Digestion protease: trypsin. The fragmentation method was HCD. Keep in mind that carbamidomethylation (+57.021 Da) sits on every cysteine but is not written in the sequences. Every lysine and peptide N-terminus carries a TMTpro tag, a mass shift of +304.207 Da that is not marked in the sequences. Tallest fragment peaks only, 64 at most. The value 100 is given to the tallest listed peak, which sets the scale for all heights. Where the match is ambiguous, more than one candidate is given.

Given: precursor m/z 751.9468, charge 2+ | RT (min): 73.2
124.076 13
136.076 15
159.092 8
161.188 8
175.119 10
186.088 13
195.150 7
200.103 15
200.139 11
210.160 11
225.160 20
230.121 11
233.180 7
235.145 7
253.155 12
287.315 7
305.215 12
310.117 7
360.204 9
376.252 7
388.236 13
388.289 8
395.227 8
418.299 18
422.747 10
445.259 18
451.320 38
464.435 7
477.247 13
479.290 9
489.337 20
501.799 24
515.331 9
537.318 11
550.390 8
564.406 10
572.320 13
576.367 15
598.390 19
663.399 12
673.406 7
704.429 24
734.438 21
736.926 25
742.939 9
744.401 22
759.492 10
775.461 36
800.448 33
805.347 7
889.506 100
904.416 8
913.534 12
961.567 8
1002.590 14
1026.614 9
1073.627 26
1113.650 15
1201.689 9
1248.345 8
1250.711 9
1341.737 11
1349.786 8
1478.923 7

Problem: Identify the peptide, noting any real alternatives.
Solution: LASQANIAQVLA (very strong, 99%)

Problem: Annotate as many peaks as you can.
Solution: 418.30 (b1), 489.34 (b2), 576.37 (b3), 704.43 (b4), 775.46 (b5), 889.51 (b6), 1002.59 (b7), 1073.63 (b8), 1201.69 (b9), 742.94 (parent-18^2), 305.22 (tag ion)

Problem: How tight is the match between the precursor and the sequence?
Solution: The deviation from the calculated m/z of 751.9467 is +0.1 ppm.